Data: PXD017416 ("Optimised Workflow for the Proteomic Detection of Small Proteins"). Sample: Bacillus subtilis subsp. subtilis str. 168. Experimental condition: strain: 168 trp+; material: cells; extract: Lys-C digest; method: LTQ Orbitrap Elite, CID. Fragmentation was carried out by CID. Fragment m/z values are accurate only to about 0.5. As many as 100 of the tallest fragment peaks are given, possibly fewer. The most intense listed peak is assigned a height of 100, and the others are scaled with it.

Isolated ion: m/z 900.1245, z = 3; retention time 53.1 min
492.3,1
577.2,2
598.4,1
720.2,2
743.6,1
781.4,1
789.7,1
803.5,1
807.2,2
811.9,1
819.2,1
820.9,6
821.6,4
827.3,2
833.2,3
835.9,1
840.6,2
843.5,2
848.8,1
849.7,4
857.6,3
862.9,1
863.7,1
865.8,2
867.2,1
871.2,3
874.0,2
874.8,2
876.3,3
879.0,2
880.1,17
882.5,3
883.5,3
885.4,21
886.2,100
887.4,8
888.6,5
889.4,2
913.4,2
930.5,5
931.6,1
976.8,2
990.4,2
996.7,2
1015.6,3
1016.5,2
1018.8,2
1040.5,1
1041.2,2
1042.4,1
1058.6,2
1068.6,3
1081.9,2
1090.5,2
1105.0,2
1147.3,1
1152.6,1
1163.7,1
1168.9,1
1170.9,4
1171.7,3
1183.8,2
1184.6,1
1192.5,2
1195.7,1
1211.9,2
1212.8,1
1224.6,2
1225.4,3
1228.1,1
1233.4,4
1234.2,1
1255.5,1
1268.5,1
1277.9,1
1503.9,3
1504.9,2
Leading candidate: TTIGFGSPNRAGTSGVHGAPLGK[+43.0058]EESK (prob. 0.85) or other (prob. 0.15)
PTMs: carbamylation on K23
Monoisotopic mass: 2697.3471 Da
Error: +1.7 ppm
Bond coverage: 5 of 26
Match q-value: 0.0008
Source protein: Transketolase (tkt, P45694)
Order taken from the database: T1-V16, P20-E25, S26-K27
Peaks accounted for:
b19++: 885.4
b17++: 820.9
y8: 930.5
b25++: 1233.4
b18++: 849.7
b16: 1503.9
b9-H2O: 857.6
y10: 1058.6
b16 isotope: 1504.9
y8 isotope: 931.6